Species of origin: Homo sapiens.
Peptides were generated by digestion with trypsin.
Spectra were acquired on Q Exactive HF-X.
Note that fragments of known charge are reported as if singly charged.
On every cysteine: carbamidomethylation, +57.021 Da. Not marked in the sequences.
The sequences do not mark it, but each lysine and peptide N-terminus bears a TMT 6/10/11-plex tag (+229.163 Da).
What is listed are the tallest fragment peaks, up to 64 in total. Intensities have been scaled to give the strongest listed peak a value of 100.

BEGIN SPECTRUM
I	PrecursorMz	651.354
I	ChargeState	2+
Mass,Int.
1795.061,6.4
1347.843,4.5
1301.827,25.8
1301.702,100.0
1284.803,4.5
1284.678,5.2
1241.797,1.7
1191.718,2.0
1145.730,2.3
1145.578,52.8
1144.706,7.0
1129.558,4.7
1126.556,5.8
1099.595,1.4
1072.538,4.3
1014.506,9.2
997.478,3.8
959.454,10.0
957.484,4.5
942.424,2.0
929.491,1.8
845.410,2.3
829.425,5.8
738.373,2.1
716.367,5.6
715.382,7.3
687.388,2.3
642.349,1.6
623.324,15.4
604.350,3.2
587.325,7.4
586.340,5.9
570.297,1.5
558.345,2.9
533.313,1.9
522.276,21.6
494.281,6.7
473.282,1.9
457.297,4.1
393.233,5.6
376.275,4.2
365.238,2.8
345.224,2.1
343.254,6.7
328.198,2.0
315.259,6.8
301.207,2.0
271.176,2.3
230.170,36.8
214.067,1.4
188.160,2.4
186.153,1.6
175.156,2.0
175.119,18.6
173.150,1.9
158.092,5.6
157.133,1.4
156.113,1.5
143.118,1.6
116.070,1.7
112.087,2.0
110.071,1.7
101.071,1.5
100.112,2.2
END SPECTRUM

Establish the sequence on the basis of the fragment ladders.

The neutral mass of the precursor (m/z 651.354, 2+) is 1300.693 Da.

y ions read from the C-terminal end; the starting point is water plus a proton (19.018):
y1 175.119: +156.101 = R
y3 345.224: +170.105 = a gap that may be A + V, or G + L/I (this step gives no order)
y4 473.282: +128.058 = Q
y5 587.325: +114.043 = N
y6 716.367: +129.042 = E
y7 845.410: +129.043 = E
y8 959.454: +114.044 = N
Difference between MH+ and the last y ion: 342.25 = L/I with the terminal +229.16

b series, read from the N-terminus, starting from a proton (1.007):
b1 343.254: +342.247 = L/I with the terminal +229.16
b2 457.297: +114.043 = N
b3 586.340: +129.043 = E
b4 715.382: +129.042 = E
b5 829.425: +114.043 = N
b6 957.484: +128.059 = Q
b7 1014.506: +57.022 = G
Difference between MH+ less water and the last b ion: 269.18 = a gap that may be L/I + R (this step gives no order)

Given the precursor mass, the b ion at 1014.506 and the y ion at 175.119 break bonds that are 113.08 apart: L/I

Record: peptide LNEENQGLR, matched; mass 1300.694 Da, calculated. These steps cannot tell L from I.

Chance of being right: 99%
Assignments:
y1 175.119
y3 345.224
y4 473.282
y5 587.325
y6 716.367
y7 845.410
y8 959.454
b1 343.254
b2 457.297
b3 586.340
b4 715.382
b5 829.425
b6 957.484
b7 1014.506
y1-NH3 158.092
y2-NH3 271.176
y3-NH3 328.198
y5-NH3 570.297
y8-NH3 942.424
b7-NH3 997.478
a1 315.259
a3 558.345
a4 687.388
a6 929.491
parent-H2O++ 642.349
parent 1301.702
imm Q 101.071
imm R-NH3 112.087
tag ion 230.170